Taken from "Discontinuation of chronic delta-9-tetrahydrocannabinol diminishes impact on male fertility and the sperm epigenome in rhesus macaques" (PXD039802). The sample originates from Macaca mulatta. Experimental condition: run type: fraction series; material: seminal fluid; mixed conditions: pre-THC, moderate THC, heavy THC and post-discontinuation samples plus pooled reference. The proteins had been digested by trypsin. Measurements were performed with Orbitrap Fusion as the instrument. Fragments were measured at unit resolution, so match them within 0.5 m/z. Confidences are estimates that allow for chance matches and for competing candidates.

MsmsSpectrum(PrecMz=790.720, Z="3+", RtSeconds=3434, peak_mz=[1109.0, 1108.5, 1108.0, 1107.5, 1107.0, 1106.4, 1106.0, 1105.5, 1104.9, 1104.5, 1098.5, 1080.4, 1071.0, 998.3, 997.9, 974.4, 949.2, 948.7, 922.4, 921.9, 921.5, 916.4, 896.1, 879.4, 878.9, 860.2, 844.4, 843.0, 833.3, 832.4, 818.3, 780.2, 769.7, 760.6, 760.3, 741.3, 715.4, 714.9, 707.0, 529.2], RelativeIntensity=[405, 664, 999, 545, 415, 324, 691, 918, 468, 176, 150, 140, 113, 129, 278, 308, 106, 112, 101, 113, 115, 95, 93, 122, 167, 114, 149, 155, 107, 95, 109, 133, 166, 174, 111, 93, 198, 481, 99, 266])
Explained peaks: y4 = 529.2, y16++ = 916.4, y17++ +Y = 997.9, b5 = 860.2, b6 +N = 974.4, b14++ = 921.5, b17++ +PPC(cam) = 1098.5, y7-NH3 = 879.4, a5 = 832.4
Likeliest peptide: (tmtpro)-AYSSFNPAMSNPNRPPC(cam)R [probable]
Mods: a TMTpro tag on the N-terminus and carbamidomethylation on C17
Explained intensity: 15%
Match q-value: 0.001
Order taken from the database: S3-F5, P7-R14, P15-C17